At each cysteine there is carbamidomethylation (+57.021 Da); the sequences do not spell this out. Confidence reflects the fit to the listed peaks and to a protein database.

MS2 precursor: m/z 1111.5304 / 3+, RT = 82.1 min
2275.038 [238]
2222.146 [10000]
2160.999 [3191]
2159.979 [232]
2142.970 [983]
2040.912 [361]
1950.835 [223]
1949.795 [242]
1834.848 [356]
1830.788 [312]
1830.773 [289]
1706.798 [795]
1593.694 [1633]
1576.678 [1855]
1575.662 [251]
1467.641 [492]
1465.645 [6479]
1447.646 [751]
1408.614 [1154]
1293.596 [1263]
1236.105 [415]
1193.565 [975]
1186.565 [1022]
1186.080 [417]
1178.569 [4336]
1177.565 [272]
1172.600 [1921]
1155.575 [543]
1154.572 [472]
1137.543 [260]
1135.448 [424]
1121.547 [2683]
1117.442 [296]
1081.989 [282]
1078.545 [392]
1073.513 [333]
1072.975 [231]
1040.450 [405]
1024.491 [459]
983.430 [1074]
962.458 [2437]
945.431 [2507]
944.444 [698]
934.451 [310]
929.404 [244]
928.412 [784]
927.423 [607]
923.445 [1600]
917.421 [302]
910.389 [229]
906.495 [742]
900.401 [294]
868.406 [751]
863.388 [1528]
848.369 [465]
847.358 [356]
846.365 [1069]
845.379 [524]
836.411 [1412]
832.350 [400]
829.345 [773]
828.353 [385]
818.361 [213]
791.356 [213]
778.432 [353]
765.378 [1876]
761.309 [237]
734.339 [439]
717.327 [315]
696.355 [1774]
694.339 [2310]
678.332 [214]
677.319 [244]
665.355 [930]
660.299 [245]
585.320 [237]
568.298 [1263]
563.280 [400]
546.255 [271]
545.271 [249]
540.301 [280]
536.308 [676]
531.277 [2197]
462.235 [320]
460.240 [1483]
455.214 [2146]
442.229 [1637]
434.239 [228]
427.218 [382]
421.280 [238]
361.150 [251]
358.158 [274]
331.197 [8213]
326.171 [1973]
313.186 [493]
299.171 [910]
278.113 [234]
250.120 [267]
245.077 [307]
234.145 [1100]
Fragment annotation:
- y2, 234.145
- y3, 331.197
- y4, 460.240
- y5, 531.277
- y6, 694.339
- y7, 765.378
- y8, 836.411
- y9, 923.445
- y10, 1024.491
- y11, 1121.547
- y12, 1178.569
- y13, 1293.596
- y14, 1408.614
- y15, 1465.645
- y16, 1593.694
- y17, 1706.798
- y21, 2160.999
- y22(2+), 1137.543
- b3, 299.171
- b4, 462.235
- b5, 563.280
- b6, 677.319
- b7, 734.339
- b8, 863.388
- b9, 962.458
- b11, 1172.600
- y3-H2O, 313.186
- y4-H2O, 442.229
- y16-NH3, 1576.678
- y21-H2O, 2142.970
- y23-NH3(2+), 1177.565
- b5-H2O, 545.271
- b5-NH3, 546.255
- b6-NH3, 660.299
- b8-H2O, 845.379
- b8-NH3, 846.365
- b9-H2O, 944.444
- b9-NH3, 945.431
- b11-NH3, 1155.575
- a4, 434.239
- internal-DE, 245.077
- internal-NY-CO, 250.120
- internal-NY, 278.113
- internal-EVP, 326.171
- internal-LDE, 358.158
- internal-PLPL, 421.280
- internal-PLDE, 455.214
- internal-PLPLD, 536.308
- internal-PLDEL, 568.298
- internal-PLPLDE, 665.355
- internal-PLDELQ, 696.355
Possible peptides: {"ALNYTNGEVPLPLDELQGDDGPTSAAYAEPSK": "99%"}
PTMs: none | Calculated mass: 3331.5732 Da | Precursor mass error: -1.2 ppm | Matched intensity: 71% | Cleavages seen: 25 of 31 | Protein: Actin-related protein 8 (SMACR_07086, A0A8S8ZLG7) | Protein's organism: Sordaria macrospora | Order taken from the database: A1-N3, P12-E15, S31-K32

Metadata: The origin of the sample is Sordaria macrospora. Sample conditions: strain: R19027 (wild type); genotype: wild type; genome: PRJNA391581; material: mycelium; time: 7 days; medium: BMM liquid medium; method: trypsin digestion, pH 8. The protein sample was treated with trypsin for digestion.